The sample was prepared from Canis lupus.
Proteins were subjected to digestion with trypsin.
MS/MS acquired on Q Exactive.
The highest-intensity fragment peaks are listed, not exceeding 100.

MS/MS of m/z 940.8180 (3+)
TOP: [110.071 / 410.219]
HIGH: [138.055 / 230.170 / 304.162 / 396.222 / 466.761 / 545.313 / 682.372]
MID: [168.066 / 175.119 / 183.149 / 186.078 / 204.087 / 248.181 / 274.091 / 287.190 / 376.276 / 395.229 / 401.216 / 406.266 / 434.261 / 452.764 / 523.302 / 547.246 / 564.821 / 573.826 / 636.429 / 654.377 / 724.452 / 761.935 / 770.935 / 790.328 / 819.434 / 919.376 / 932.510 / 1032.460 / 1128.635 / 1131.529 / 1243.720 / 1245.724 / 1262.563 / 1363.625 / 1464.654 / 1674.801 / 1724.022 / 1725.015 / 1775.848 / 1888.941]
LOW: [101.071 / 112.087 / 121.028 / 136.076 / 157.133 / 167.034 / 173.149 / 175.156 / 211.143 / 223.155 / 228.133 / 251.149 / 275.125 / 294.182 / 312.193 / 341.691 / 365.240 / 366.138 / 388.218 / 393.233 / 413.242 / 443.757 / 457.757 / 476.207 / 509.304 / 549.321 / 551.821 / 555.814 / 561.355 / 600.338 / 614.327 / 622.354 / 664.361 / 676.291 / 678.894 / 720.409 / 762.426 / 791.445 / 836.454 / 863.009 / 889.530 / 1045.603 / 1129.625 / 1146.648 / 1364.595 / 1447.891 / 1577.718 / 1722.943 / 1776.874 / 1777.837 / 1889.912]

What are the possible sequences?
1. (tmt)-SLDHHILTPLTTMVIENEAGDER (0.99)

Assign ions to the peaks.
imm(H) at 110.071, imm(R-NH3) at 112.087, y1 at 175.119, int(PL-CO) at 183.149, int(PL) at 211.143, int(HI-CO) at 223.155, cleaved tag at 230.170, int(HI) at 251.149, int(HH) at 275.125, int(LTP-H2O) at 294.182, y2 at 304.162, int(LTP) at 312.193, b4²⁺ at 341.691, b5-H2O²⁺ at 401.216, b5²⁺ at 410.219, int(TPLT) at 413.242, b6-H2O²⁺ at 457.757, b6²⁺ at 466.761, y4 at 476.207, b7²⁺ at 523.302, b3 at 545.313, y5 at 547.246, b8-H2O²⁺ at 564.821, b8²⁺ at 573.826, b9²⁺ at 622.354, a4 at 654.377, b4-H2O at 664.361, y6 at 676.291, b10²⁺ at 678.894, b4 at 682.372, b11-H2O²⁺ at 720.409, b12-H2O²⁺ at 770.935, y7 at 790.328, b5 at 819.434, b13-H2O²⁺ at 836.454, y8 at 919.376, b6 at 932.510, y9 at 1032.460, b7 at 1045.603, b8-H2O at 1128.635, y10 at 1131.529, b8 at 1146.648, y11 at 1262.563, y12 at 1363.625, y13 at 1464.654, y15 at 1674.801, y16 at 1775.848, y17 at 1888.941

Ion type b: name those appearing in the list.
b3, b4, b5, b6, b7, b8, b9 and b10.

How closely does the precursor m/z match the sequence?
The calculated value is m/z 940.8182, and the resulting error is -0.2 ppm.

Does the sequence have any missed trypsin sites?
There are none.

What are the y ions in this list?
y1, y2, y4, y5, y6, y7, y8, y9, y10, y11, y12, y13, y15, y16 and y17.